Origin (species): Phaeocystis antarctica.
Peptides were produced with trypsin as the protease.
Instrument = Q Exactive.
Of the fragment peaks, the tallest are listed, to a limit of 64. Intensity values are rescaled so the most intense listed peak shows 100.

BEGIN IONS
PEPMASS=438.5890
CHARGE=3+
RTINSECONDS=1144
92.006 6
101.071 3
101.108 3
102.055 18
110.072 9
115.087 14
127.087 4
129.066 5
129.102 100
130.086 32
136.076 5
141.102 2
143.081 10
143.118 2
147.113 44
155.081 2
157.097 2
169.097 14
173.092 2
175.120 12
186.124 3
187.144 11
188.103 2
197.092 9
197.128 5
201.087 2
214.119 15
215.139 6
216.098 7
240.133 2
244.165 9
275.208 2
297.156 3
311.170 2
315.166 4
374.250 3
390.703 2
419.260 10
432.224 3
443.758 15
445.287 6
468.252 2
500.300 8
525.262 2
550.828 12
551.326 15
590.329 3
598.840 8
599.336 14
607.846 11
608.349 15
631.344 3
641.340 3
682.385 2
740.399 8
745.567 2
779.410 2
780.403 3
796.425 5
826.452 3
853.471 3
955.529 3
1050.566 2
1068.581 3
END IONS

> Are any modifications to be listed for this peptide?
No.

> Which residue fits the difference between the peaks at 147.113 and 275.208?
The two peaks differ by 128.095; this matches lysine (K), residue mass 128.095.

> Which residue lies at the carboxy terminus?
K (lysine).

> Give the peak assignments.
147.113,y1 +K
275.208,y2 +K
419.260,y4 +GS
631.344,y6 +PD
443.758,y8^2 +VR
500.300,y9^2 +L
550.828,y10^2 +T
607.846,y11^2 +N
214.119,b2 +VN
315.166,b3 +T
129.102,y1-H2O
130.086,y1-NH3
598.840,y11-H2O^2
599.336,y11-NH3^2
197.092,b2-NH3
297.156,b3-H2O
468.252,b9-NH3^2
186.124,a2
101.108,imm. K
551.326,y10^2 isotope
608.349,y11^2 isotope

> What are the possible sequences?
VNTLVRPDGSKK
Posterior probability: 99%

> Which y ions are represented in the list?
y1, y2, y4, y6, y8, y9, y10 and y11.

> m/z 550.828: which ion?
Assignment for m/z 550.828: y10^2, i.e. the last 10 residues (TLVRPDGSKK), charge 2+.

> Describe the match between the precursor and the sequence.
Since the calculated m/z is 438.5894, the error works out to -0.9 ppm.

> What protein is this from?
Large ribosomal subunit protein uL23 N-terminal domain-containing protein (PANT1444_LOCUS4976, A0A7S0E9A1), residues 115 to 126.